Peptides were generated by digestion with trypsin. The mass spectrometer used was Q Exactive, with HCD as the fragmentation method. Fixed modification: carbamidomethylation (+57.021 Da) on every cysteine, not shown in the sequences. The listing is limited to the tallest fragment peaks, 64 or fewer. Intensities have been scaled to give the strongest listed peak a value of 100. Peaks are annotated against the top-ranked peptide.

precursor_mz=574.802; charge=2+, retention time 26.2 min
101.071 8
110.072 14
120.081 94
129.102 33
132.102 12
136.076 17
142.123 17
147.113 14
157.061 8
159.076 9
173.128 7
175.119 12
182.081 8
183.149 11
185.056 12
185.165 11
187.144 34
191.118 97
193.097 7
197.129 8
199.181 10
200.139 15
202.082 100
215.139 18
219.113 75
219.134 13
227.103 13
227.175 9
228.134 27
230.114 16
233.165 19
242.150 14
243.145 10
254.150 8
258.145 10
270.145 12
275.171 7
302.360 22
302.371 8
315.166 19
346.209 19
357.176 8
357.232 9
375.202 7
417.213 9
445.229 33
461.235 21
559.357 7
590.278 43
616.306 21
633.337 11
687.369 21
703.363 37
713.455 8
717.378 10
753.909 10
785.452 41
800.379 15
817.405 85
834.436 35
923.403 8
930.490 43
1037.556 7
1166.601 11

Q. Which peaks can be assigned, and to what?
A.
147.113: y1 +K
275.171: y2 +Q
346.209: y3 +A
461.235: y4 +D
590.278: y5 +E
703.363: y6 +I
817.405: y7 +N
930.490: y8 +I
219.113: b2 +AF
129.102: y1-H2O
258.145: y2-NH3
800.379: y7-NH3
191.118: a2
200.139: int IN-CO
228.134: int IN
357.176: int NIE
375.202: int FIN
101.071: immonium Q
120.081: immonium F

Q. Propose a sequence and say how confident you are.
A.
1. AFINIEDAQK	99%